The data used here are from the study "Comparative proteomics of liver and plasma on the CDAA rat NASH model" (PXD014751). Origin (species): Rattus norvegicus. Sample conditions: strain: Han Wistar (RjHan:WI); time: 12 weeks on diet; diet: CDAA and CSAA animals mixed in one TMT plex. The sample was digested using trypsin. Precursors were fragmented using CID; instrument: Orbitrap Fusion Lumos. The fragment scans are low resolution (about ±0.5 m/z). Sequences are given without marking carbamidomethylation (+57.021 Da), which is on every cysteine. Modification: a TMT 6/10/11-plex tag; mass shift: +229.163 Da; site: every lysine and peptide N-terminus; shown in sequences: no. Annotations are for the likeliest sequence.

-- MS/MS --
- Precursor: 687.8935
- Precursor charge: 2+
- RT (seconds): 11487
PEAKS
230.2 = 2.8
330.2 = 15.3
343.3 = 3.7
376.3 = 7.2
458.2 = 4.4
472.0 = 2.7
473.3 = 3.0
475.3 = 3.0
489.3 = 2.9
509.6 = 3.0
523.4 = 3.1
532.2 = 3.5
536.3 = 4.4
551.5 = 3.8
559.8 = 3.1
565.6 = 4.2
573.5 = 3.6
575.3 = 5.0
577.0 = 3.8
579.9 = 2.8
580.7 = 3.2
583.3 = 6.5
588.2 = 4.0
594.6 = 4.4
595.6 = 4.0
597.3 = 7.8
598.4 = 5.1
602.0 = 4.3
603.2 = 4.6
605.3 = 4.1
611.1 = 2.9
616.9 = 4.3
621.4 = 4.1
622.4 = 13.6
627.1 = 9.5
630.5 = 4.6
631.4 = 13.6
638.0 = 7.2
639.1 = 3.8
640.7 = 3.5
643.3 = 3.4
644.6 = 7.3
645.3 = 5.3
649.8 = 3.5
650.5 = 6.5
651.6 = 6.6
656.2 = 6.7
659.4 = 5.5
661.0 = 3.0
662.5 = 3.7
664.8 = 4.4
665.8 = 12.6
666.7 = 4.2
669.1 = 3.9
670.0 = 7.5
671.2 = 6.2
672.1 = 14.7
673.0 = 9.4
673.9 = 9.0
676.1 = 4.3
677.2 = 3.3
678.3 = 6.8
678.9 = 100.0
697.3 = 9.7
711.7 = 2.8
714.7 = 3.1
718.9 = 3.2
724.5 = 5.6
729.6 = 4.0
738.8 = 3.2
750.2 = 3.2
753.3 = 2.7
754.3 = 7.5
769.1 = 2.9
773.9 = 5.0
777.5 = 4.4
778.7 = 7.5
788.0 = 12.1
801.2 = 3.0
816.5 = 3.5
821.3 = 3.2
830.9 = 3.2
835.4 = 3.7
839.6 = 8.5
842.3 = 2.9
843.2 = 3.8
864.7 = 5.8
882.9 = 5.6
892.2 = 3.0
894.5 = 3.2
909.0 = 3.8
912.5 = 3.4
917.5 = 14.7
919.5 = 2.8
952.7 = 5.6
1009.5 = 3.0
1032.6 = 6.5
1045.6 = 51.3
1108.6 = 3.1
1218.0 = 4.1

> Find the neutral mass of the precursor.
Neutral mass: 1373.772 Da; formula: (m/z − 1.00728) × 2.

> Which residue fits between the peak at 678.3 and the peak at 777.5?
Observed 99.2, residue mass 99.1, matched to valine (V).

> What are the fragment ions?
parent-H2O 2+ 678.9
b8 1045.6
y3 330.2
b7 917.5
b5 697.3
b6 754.3
y6 678.3
y10 1032.6
y4 458.2
y7 777.5
b1 343.3

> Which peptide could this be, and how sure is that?
IPSAVGYQPTL [0.99]

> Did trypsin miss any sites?
Missed sites: 0.

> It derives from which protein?
ATP synthase F(1) complex catalytic subunit beta, mitochondrial (Atp5f1b, P10719), residues 325 to 335; it is shared, with other genes numbering 1.

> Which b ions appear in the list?
b1, b5, b6, b7 and b8.